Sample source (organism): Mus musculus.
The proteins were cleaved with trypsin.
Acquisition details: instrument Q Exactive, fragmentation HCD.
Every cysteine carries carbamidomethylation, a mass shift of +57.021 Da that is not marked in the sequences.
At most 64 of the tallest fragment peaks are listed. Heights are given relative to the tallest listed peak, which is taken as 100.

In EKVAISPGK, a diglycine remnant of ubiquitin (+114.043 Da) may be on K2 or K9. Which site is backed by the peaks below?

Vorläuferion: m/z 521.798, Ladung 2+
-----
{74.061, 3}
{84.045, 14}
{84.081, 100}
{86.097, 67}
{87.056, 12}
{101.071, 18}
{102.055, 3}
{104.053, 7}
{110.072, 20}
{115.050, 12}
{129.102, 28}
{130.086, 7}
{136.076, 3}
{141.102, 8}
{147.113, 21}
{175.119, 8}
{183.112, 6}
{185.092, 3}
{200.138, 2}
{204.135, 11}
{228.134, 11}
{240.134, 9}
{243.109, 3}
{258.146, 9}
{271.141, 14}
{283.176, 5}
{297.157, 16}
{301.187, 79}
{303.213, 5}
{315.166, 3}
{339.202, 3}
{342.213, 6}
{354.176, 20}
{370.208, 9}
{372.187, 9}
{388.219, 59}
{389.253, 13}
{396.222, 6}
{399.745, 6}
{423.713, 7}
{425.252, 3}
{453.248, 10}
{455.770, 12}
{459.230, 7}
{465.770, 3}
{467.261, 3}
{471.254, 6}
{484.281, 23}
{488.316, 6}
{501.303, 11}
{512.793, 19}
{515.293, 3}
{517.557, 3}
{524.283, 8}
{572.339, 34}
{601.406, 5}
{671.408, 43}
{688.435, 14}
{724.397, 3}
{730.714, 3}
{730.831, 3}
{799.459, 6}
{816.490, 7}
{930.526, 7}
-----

Ion evidence (y3 at 301.187, y4 at 388.219 and y7 at 671.408) fits K2, not K9. Result: site K2, EK(gg)VAISPGK.

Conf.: secure
Annotated peaks:
84.08	imm K-NH3
301.19	y3
86.10	imm L/I
388.22	y4
671.41	y7
572.34	y6
129.10	y1-H2O
484.28	y5-NH3
147.11	y1
354.18	b2-H2O
512.79	p-H2O^2
84.05	imm E-H2O
204.14	y2
501.30	y5
453.25	b3-H2O
372.19	b2
370.21	y4-H2O
524.28	b4-H2O
130.09	y1-NH3
471.25	b3
342.21	int. K(gg)V
283.18	y3-H2O
185.09	int. SP
724.40	b6-H2O
102.06	a1